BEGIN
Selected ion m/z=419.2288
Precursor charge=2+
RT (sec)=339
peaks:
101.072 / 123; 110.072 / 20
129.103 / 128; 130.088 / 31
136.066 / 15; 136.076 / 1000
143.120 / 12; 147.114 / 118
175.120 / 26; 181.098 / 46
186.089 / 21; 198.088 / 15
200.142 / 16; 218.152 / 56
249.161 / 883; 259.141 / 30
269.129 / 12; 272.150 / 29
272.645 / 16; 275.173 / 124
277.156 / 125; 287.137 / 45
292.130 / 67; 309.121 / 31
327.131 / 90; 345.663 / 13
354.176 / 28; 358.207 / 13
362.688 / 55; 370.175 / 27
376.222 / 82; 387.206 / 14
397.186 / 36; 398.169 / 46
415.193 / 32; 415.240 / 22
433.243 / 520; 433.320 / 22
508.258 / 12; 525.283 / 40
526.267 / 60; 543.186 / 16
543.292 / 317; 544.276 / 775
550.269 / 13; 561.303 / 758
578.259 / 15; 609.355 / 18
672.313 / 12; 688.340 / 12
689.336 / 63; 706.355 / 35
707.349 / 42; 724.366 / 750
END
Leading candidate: LYQGTGAK - almost certain
Modified residues: none
Molecular formula: C37H60N10O12
Calculated mass: 836.4392 Da
Mass error: +4.6 ppm
Backbone bonds with an ion: 7 of 7
Protein: Bifunctional NAD(P)H-hydrate repair enzyme (nnrE, A0A8S0Y2D9)
Taxon: Acididesulfobacillus acetoxydans
Precursor neutral mass: 836.443 Da
Residues whose order the peaks leave open: none
Matched peaks: 101.07 Imm-Q, 129.10 y1-H2O, 130.09 y1-NH3, 136.08 Imm-Y, 147.11 y1, 186.09 QG internal, 200.14 y2-H2O, 218.15 y2, 249.16 a2, 272.15 y6-H2O++, 272.65 y6-NH3++, 275.17 y3, 277.16 b2, 287.14 QGT internal, 292.13 YQ internal, 354.18 y7-NH3++, 358.21 y4-H2O, 362.69 y7++, 376.22 y4, 387.21 b3-H2O, 433.24 y5, 543.29 y6-H2O, 544.28 y6-NH3, 561.30 y6, 706.36 y7-H2O, 724.37 y7

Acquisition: Taxonomy: Acididesulfobacillus acetoxydans. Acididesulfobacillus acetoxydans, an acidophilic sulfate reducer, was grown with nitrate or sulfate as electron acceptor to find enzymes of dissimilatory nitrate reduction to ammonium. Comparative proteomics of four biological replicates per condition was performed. Conditions of this sample: strain: DSM 29876; material: cells; medium: anoxic basal medium with glycerol and yeast extract; time: mid-exponential phase; treatment: nitrate as electron acceptor (20 mM nitrate). For digestion, trypsin was used. Tandem mass spectra were obtained on Orbitrap Exploris 480 by means of HCD fragmentation.